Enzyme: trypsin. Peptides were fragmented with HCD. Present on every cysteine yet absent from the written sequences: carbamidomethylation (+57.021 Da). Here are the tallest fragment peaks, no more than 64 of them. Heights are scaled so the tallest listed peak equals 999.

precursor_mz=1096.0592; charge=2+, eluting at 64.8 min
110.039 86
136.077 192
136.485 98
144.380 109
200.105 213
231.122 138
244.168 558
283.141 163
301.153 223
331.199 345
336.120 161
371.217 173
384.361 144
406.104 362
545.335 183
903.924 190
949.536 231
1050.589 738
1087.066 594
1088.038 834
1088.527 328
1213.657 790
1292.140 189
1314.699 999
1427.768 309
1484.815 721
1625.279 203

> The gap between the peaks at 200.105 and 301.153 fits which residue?
Observed difference: 101.048. Matching residue: threonine (T). Residue mass: 101.048.

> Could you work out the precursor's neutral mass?
2190.104 Da, which is the difference m/z − 1.00728 multiplied by 2.

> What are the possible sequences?
QATYGDAGLTYTFSGLTLSPK
Probability correct: 0.99

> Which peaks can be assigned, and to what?
136.08	imm. Y
200.11	b2
244.17	y2
283.14	b3-H2O
301.15	b3
331.20	y3
336.12	internal YGD
545.34	y5
949.54	y9
1050.59	y10
1087.07	prec-H2O^2+
1213.66	y11
1314.70	y12
1427.77	y13
1484.82	y14

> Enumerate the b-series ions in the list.
b2 and b3.

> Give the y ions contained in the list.
y2, y3, y5, y9, y10, y11, y12, y13 and y14.

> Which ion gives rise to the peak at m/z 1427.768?
m/z 1427.768 represents y13, namely the last 13 residues (LTYTFSGLTLSPK), charge 1+.